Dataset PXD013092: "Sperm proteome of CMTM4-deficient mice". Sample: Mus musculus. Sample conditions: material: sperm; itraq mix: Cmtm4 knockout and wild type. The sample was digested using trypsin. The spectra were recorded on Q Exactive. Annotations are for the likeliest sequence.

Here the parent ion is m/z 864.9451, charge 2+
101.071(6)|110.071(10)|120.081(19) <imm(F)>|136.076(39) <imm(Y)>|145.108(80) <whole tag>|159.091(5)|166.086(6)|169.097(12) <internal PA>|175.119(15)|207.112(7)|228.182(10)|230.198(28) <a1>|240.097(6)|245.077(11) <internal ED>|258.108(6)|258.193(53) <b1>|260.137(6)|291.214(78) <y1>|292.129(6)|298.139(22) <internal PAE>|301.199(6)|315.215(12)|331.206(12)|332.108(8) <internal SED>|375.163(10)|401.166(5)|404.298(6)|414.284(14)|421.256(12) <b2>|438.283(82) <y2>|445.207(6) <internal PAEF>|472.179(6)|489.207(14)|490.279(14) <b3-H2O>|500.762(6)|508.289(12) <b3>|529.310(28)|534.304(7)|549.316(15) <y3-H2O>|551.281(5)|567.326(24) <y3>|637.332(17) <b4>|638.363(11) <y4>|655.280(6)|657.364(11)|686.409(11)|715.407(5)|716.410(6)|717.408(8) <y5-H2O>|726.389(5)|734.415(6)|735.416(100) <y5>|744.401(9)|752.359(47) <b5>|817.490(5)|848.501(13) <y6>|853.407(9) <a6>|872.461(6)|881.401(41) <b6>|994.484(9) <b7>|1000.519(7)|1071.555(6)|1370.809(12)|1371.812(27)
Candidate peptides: {"[iTRAQ4plex]-LYSEDELPAEFK[iTRAQ4plex]": "99%"}
Modifications: an iTRAQ 4-plex tag on the N-terminus and an iTRAQ 4-plex tag on K12
Share of listed intensity explained: 70%
Source protein: Cilia- and flagella-associated protein 20 (Cfap20, Q8BTU1)
Taxon: Mus musculus
Measured neutral mass: 1727.876 Da
Residues the ladder does not order: none